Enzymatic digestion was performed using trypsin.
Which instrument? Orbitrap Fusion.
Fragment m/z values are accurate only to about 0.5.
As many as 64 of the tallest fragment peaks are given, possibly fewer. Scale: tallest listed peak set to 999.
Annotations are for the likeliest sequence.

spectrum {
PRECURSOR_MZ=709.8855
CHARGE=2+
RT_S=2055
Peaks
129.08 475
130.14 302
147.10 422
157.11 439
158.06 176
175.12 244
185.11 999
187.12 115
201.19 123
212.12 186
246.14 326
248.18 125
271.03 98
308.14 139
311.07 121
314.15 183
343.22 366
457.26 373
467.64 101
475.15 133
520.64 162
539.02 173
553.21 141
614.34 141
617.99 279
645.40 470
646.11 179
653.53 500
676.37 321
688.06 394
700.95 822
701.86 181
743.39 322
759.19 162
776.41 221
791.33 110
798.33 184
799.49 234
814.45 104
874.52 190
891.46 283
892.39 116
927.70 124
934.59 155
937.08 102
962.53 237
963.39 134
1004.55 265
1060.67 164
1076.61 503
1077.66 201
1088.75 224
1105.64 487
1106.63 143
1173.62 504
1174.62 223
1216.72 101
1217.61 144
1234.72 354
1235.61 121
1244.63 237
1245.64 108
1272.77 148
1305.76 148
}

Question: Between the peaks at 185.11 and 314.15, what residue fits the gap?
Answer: Taking the difference yields 129.04, in agreement with glutamate (E), residue mass 129.04.

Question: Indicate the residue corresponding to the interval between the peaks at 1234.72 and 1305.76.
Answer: The interval measures 71.04 and matches alanine (A), residue mass 71.04.

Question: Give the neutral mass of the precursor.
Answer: Taking the proton mass 1.00728 off the m/z and then multiplying by 2 gives 1417.756 Da.

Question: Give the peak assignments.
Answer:
129.08 y_1-H2O
147.10 y_1
157.11 a_2
185.11 b_2
246.14 y_2
314.15 b_3
343.22 y_3-NH3
457.26 y_4
553.21 y_9^2
617.99 y_10^2
653.53 y_11^2
700.95 precursor-H2O^2
776.41 y_6
799.49 b_7
891.46 y_7
892.39 y_7 13C
962.53 b_8
963.39 b_8 13C
1004.55 y_8
1105.64 y_9
1106.63 y_9 13C
1173.62 b_10
1174.62 b_10 13C
1217.61 y_10-NH3
1234.72 y_10
1235.61 y_10 13C
1244.63 a_11
1272.77 b_11
1305.76 y_11

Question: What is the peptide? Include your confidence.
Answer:
- LAETLDRYPNVK, probability 0.99

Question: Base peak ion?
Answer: The peak at m/z 185.11 is the ion b_2, which here means the first 2 residues (LA), charge 1+.

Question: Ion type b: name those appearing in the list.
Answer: b2, b3, b7, b8, b10 and b11.

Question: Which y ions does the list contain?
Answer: y1, y2, y4, y6, y7, y8, y9, y10 and y11.

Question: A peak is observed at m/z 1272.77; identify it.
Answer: m/z: 1272.77 | Ion: b_11 | Description: the first 11 residues (LAETLDRYPNV), charge 1+